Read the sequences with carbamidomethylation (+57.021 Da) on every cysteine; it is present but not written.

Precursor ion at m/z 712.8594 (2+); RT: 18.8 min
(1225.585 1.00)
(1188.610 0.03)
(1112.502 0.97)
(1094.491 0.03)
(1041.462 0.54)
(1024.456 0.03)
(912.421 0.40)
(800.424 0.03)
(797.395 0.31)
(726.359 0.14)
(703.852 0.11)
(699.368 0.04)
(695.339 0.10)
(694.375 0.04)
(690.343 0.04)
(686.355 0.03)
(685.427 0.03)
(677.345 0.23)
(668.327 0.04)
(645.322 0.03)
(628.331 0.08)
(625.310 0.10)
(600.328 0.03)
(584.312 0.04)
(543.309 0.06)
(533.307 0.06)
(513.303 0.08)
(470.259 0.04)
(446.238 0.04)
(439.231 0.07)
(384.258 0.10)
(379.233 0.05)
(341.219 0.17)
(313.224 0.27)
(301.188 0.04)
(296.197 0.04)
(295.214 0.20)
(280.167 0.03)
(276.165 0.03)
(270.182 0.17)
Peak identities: 276.165 y2 +TR | 439.231 y3 +Y | 625.310 y4 +W | 726.359 y5 +T | 797.395 y6 +A | 912.421 y7 +D | 1041.462 y8 +E | 1112.502 y9 +A | 1225.585 y10 +L | 677.345 y11 2+ +K | 313.224 b3 +AKL | 384.258 b4 +A | 513.303 b5 +E | 628.331 b6 +D | 699.368 b7 +A | 1094.491 y9-H2O | 295.214 b3-H2O | 296.197 b3-NH3 | 703.852 prec-H2O 2+
Leading candidate: AKLAEDATWYTR
How sure: 99%
Mods: none | Elemental formula: C64H97N17O20 | Calculated mass: 1423.7096 Da | Share of listed intensity explained: 81% | Bonds covered: 10 of 11 | Protein match: Adenosylhomocysteinase (ahcY, Q1CY84) | Residues: 179-190 | Taxon: Myxococcus xanthus | Neutral mass: 1423.704 Da | Order not fixed by the main ion series: T11-R12

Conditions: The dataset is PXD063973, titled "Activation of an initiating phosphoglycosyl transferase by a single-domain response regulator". Sample species: Myxococcus xanthus DK 1622. Sample conditions: strain: DK1622 background; material: cells. Enzyme used for proteolysis: trypsin. Which instrument and fragmentation? Orbitrap Exploris 480 and HCD.